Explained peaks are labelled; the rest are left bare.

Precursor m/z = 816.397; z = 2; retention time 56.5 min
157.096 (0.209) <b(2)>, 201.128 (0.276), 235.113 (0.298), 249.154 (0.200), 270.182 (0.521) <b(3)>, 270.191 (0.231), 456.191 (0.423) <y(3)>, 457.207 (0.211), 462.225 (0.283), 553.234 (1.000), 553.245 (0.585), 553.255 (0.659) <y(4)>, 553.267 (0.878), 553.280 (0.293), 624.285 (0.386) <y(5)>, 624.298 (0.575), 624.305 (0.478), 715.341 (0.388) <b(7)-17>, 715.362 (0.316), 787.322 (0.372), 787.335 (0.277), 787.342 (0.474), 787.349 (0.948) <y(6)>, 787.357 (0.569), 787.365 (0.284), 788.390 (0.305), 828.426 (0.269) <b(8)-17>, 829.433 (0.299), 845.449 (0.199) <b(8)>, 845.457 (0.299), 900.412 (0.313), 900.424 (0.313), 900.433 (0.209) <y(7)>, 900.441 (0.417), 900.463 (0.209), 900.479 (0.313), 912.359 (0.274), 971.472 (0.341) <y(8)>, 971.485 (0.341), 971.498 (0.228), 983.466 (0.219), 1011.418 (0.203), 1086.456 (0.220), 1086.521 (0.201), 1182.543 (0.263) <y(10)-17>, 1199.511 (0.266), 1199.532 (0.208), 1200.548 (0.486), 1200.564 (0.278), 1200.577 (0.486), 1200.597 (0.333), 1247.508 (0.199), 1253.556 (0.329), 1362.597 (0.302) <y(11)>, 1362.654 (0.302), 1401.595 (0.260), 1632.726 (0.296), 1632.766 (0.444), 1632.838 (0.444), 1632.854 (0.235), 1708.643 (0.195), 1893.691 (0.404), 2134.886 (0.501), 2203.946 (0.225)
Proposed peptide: GVLYNNAIYAPHWN
Match confidence: confident
Alternative assignments: none
PTMs: none; Calculated monoisotopic mass: 1630.7892 Da; Bond coverage: 8 of 13; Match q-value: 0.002; Residues whose order the peaks leave open: G1-V2, Y4-N6, H12-N14

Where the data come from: The sample originates from Gossypium hirsutum. Sample details: material: cottonseed meal protein isolate; treatment: gossypol removal (phosphoric acid in ethanol). Proteolysis was carried out with trypsin. Tandem mass spectra were obtained on TripleTOF 6600.